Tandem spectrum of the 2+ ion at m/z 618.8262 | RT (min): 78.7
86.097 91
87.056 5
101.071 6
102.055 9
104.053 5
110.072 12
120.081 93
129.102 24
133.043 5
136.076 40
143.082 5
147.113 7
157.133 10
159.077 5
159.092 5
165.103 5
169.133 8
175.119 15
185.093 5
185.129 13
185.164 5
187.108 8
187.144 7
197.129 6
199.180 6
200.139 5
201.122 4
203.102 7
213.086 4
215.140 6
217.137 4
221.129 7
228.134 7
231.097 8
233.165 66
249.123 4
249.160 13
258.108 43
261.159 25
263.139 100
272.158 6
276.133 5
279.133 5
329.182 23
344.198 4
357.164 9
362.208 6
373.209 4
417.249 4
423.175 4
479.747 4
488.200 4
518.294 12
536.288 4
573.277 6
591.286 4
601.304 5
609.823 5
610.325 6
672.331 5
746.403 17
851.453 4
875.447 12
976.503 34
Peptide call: FLTEEVTIER
Assignment confidence: almost certain
Formula: C55H89N13O19 | Calculated mass: 1235.6398 Da | Error: -1.6 ppm | Intensity explained: 50% | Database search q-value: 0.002 | Measured neutral mass: 1235.638 Da
Explained peaks:
86.097,immonium L/I
102.055,immonium E
120.081,immonium F
175.119,y1
187.144,internal LT-CO
197.129,internal LT-H2O
201.122,internal VT
203.102,internal TE-CO
213.086,internal TE-H2O
215.140,internal LT
231.097,internal TE
233.165,a2
261.159,b2
344.198,b3-H2O
362.208,b3
417.249,y3
479.747,y8-H2O++
518.294,y4
536.288,y9-H2O++
609.823,precursor-H2O++
610.325,precursor-H2O++ isotope
746.403,y6
875.447,y7
976.503,y8

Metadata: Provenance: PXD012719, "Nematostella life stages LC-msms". Taxonomy: Nematostella vectensis. Proteolysis: trypsin. Spectra were acquired by HCD fragmentation; the instrument was Q Exactive.